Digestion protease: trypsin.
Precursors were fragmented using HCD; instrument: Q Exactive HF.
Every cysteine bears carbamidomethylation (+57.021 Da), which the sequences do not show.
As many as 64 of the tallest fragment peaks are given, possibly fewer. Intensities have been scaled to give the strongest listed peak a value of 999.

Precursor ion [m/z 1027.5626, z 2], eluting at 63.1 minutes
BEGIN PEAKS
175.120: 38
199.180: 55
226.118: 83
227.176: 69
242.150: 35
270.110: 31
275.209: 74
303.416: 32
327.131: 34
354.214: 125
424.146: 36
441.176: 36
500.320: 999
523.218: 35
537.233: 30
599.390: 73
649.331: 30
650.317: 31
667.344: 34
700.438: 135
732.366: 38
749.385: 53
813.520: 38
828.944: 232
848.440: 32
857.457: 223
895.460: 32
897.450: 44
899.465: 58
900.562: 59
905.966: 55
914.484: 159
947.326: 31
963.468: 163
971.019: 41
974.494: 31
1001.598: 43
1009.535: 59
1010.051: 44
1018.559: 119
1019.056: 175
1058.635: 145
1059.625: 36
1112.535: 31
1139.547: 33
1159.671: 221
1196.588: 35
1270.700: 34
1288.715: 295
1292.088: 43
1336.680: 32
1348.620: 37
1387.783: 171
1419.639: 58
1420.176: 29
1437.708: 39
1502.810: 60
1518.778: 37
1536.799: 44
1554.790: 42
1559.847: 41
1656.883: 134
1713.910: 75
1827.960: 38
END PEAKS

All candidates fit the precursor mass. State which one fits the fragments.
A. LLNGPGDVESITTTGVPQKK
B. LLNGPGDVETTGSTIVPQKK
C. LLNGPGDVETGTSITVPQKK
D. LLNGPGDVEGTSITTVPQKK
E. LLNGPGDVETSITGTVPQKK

Best fit: C
The b and y ions that match come to 19 for A, 22 for B, 24 for C, 21 for D and 21 for E.

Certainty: high, 99%
Ion assignments: 199.180 is a2, 226.118 is int(PQ), 227.176 is b2, 270.110 is int(PGD), 275.209 is y2, 327.131 is int(GPGD), 354.214 is int(PQK), 500.320 is y4, 599.390 is y5, 649.331 is b7-H2O, 650.317 is b7-NH3, 667.344 is b7, 700.438 is y6, 749.385 is b8-NH3, 813.520 is y7, 828.944 is y16 2+, 857.457 is y17 2+, 895.460 is b9, 900.562 is y8, 905.966 is y18-NH3 2+, 914.484 is y18 2+, 971.019 is y19 2+, 1001.598 is y9, 1018.559 is precursor-H2O 2+, 1019.056 is precursor-NH3 2+, 1058.635 is y10, 1159.671 is y11, 1270.700 is y12-H2O, 1288.715 is y12, 1336.680 is b14-H2O, 1387.783 is y13, 1437.708 is b15-H2O, 1502.810 is y14, 1536.799 is b16-H2O, 1554.790 is b16, 1559.847 is y15, 1656.883 is y16, 1713.910 is y17, 1827.960 is y18